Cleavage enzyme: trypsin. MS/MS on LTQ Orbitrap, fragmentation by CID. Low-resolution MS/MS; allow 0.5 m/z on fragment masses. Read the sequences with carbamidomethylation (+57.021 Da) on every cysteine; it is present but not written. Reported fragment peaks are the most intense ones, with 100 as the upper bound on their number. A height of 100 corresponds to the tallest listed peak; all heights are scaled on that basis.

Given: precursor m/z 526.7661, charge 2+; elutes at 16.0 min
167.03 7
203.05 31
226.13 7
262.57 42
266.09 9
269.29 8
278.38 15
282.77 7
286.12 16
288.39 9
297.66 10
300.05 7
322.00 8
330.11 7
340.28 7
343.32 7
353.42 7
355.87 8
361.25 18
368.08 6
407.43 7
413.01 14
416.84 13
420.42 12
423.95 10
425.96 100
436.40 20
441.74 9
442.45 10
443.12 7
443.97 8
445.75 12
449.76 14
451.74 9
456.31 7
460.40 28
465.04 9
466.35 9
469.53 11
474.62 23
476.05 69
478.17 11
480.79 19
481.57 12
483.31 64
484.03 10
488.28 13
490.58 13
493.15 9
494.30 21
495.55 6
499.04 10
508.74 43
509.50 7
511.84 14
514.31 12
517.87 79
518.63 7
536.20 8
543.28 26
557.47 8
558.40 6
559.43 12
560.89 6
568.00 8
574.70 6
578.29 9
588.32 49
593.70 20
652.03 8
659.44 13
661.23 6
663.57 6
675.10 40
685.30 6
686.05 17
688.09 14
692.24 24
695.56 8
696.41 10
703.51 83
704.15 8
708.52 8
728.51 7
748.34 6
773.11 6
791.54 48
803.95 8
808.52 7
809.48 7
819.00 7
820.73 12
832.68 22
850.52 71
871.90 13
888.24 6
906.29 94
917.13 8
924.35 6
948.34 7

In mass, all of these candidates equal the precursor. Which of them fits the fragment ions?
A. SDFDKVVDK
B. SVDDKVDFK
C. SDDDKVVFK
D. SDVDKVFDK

A - SDFDKVVDK. Matched b and y ions by option: 14 for A, 4 for B, 7 for C and 9 for D.

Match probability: 99%
Fragment matches: 203.05 (b2); 361.25 (y3); 425.96 (y7^2+); 460.40 (y4); 465.04 (b4); 483.31 (y8^2+); 517.87 (parent-H2O^2+); 588.32 (y5); 692.24 (b6); 703.51 (y6); 791.54 (b7); 850.52 (y7); 906.29 (b8)